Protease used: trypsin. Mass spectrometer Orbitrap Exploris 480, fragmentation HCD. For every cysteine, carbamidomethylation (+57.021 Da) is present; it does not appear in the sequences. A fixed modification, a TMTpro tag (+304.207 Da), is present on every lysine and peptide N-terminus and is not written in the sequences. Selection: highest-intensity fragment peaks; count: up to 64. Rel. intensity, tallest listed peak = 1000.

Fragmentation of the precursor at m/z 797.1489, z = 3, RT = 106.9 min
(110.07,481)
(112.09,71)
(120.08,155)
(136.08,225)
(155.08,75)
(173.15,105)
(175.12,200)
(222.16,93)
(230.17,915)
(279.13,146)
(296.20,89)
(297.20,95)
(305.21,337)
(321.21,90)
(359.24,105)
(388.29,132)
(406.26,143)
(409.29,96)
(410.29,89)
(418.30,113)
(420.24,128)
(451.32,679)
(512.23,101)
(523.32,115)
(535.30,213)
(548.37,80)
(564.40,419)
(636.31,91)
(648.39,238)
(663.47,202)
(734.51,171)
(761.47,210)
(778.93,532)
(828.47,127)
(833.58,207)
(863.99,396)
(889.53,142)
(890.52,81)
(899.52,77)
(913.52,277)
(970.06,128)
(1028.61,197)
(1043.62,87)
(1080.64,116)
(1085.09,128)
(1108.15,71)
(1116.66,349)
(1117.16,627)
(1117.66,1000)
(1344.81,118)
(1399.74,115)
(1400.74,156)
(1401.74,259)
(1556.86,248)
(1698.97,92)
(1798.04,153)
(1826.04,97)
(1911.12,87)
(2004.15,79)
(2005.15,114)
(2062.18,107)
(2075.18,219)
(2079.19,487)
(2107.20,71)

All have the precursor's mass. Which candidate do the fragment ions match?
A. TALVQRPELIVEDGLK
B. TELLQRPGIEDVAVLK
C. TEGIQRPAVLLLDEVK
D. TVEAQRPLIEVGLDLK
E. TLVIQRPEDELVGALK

Option B.

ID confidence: secure
Fragment annotation:
y1 +K 451.32
y2 +L 564.40
y3 +V 663.47
y4 +A 734.51
y5 +V 833.58
y10 1344.81
b1 +T 406.26
b2 +E 535.30
b3 +L 648.39
b4 +L 761.47
b5 +Q 889.53
b6^2+ +R 523.32
b11 1556.86
b11^2+ 778.93
b12^2+ +V 828.47
b13^2+ +A 863.99
b14 +V 1826.04
b14^2+ 913.52
b15^2+ +L 970.06
b6-NH3 1028.61
a14 1798.04
PGIED internal 512.23
imm R-NH3 112.09
whole tag 305.21